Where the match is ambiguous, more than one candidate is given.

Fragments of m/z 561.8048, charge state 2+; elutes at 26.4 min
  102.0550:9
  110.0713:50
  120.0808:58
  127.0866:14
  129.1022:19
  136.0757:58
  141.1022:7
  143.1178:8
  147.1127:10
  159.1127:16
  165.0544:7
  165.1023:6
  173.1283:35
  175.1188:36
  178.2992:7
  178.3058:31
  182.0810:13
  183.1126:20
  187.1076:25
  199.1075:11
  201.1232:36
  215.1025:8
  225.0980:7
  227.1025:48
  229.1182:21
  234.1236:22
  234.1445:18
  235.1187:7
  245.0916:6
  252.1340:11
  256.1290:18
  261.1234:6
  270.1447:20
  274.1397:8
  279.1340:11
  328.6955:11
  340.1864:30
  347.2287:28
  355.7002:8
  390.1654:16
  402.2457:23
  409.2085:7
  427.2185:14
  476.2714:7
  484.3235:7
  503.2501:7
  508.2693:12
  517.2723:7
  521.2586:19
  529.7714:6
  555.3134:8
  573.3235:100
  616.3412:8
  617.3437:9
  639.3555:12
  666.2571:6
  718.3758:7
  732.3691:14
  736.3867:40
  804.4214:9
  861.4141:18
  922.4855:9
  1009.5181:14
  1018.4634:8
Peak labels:
* 147.1127 = y1 +K
* 234.1445 = y2 +S
* 347.2287 = y3 +L
* 476.2714 = y4 +E
* 573.3235 = y5 +P
* 736.3867 = y6 +Y
* 922.4855 = y8 +SV
* 1009.5181 = y9 +S
* 201.1232 = b2 +IS
* 129.1022 = y1-H2O
* 555.3134 = y5-H2O
* 718.3758 = y6-H2O
* 183.1126 = b2-H2O
* 270.1447 = b3-H2O
* 173.1283 = a2
* 256.1290 = internal SSV-H2O
* 274.1397 = internal SSV
* 340.1864 = internal PEL
* 390.1654 = internal YPE
* 427.2185 = internal PELS
* 503.2501 = internal YPEL
* 102.0550 = imm(E)
* 136.0757 = imm(Y)
Leading candidate: ISSVYPELSK
Conf.: 0.99
Chemical formula: C51H83N11O17; Monoisotopic mass: 1121.5968 Da; Explained intensity: 46%; Backbone bonds with an ion: 8 of 9; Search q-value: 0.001; Protein match: beta-N-acetylhexosaminidase (O3P69_016133, A0AAW0SHX7); Stretches of unproven order: S3-V4

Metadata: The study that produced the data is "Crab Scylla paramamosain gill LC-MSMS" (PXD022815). Derived from Scylla paramamosain. Protein digestion was performed with trypsin. Instrument: Orbitrap Fusion Lumos, HCD.